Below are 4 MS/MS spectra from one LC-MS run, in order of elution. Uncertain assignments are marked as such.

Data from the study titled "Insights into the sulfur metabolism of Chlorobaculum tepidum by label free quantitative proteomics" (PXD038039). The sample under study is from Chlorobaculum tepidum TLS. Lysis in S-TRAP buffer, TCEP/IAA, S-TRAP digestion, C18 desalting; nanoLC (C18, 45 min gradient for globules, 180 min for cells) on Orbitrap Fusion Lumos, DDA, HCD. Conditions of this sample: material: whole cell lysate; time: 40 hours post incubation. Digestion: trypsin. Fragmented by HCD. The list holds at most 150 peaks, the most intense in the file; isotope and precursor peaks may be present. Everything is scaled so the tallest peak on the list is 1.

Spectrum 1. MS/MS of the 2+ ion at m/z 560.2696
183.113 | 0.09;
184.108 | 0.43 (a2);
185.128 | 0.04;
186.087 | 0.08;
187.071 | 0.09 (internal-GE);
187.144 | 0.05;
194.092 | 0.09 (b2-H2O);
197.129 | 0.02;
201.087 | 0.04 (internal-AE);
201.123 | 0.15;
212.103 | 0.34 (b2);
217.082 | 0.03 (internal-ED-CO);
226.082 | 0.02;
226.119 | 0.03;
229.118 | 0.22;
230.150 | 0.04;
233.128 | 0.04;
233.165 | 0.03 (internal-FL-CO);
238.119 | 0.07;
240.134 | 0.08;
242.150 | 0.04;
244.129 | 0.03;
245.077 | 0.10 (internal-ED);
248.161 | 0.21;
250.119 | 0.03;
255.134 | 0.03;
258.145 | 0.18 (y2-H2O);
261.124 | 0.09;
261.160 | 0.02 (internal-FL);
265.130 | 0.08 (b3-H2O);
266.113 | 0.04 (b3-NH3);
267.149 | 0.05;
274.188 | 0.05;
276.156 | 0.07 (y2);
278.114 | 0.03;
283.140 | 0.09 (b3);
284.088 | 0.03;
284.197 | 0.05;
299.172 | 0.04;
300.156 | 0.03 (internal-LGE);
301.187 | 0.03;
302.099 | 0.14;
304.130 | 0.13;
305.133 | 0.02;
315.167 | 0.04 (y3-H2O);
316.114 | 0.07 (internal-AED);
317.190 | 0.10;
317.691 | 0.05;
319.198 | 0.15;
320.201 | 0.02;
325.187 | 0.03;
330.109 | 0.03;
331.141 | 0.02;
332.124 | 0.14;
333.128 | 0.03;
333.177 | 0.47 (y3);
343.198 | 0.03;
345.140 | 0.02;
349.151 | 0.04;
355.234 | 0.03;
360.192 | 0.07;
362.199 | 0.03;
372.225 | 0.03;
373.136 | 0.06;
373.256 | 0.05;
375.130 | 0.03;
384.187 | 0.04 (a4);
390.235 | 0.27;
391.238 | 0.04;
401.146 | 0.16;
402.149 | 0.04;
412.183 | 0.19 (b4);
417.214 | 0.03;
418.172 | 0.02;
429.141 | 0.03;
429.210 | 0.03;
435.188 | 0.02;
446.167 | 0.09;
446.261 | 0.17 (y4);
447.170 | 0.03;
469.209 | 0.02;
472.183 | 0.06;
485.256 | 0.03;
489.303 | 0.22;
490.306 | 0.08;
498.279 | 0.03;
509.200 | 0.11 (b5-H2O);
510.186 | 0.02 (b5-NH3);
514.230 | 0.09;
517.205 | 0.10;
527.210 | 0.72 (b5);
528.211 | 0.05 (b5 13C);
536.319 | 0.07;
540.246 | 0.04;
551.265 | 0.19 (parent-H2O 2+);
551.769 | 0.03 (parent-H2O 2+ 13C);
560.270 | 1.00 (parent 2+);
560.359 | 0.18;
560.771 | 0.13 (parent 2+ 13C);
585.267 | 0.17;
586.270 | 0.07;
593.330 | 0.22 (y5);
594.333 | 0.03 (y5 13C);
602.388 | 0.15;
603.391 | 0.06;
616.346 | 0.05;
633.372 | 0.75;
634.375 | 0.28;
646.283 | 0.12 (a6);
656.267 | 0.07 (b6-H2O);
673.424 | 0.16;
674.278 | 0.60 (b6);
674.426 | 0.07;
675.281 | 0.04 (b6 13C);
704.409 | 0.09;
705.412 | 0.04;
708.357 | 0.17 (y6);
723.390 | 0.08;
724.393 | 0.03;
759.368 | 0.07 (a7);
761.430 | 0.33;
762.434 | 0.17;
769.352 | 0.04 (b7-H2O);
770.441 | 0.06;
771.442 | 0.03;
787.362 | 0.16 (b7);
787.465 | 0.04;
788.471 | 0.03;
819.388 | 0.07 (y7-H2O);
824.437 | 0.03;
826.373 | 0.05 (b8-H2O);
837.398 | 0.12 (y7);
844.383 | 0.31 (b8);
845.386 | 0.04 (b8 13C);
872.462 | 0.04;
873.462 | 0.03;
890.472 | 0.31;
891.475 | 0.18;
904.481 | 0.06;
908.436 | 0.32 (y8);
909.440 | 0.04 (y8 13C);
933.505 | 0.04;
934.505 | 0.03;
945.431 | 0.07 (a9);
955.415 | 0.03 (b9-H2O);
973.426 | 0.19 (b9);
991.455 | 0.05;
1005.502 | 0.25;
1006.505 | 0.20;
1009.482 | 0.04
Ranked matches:
  QT(-18.01)AEDFLGEK, probability 80%
  another sequence or form, probability 20%
Measured neutral mass: 1118.525 Da

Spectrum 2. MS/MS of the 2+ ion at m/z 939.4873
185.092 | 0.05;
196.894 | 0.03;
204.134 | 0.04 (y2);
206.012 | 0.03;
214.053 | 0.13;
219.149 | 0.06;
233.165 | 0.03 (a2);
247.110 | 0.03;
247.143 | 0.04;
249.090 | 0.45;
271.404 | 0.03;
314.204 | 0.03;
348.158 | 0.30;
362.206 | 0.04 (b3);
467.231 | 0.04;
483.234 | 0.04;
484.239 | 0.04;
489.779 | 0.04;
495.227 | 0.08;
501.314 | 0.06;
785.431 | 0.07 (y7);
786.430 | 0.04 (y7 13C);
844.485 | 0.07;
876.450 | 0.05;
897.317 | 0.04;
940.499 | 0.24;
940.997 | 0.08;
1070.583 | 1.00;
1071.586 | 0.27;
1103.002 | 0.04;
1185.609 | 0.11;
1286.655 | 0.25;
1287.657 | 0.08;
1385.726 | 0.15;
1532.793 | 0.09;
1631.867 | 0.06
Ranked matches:
  LFTM(+15.99)LGENGIPTHFVGK via the M+1 peak, probability 60%
  another sequence or form, probability 40%
Measured neutral mass: 1876.960 Da (M+1 peak)

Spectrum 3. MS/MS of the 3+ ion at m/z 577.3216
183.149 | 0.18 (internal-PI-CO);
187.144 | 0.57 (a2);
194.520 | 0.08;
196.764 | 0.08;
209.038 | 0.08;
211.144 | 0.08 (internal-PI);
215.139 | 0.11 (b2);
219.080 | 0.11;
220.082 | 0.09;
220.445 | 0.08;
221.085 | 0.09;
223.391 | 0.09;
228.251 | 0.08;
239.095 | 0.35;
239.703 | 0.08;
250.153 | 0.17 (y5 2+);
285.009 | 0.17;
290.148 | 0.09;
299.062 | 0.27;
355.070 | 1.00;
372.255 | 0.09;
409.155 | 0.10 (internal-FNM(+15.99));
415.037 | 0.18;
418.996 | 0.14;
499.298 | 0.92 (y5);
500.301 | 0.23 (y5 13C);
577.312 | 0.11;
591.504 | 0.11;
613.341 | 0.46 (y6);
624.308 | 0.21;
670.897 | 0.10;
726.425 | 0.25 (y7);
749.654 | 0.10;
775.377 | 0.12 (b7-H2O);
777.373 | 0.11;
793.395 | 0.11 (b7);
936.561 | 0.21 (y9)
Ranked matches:
  TIFNM(+15.99)LGPIINPAGVR via the M+1 peak, probability 90%
Matched intensity: 48% | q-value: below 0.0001 | Protein match: Anthranilate phosphoribosyltransferase (trpD, Q8KC17) | Position in protein: 173-188 | Measured neutral mass: 1728.943 Da (M+1 peak)

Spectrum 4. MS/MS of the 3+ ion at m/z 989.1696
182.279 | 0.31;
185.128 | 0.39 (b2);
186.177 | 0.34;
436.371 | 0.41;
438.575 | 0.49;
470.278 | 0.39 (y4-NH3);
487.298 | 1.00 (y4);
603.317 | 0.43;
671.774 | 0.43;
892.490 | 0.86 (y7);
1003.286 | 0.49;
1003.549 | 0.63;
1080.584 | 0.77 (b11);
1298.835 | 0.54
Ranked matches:
  IAIAAAFHDLGIWTDNTFDYLEPSKR via the M+1 peak, probability 60%
  another sequence or form, probability 40%
Measured neutral mass: 2964.487 Da (M+1 peak)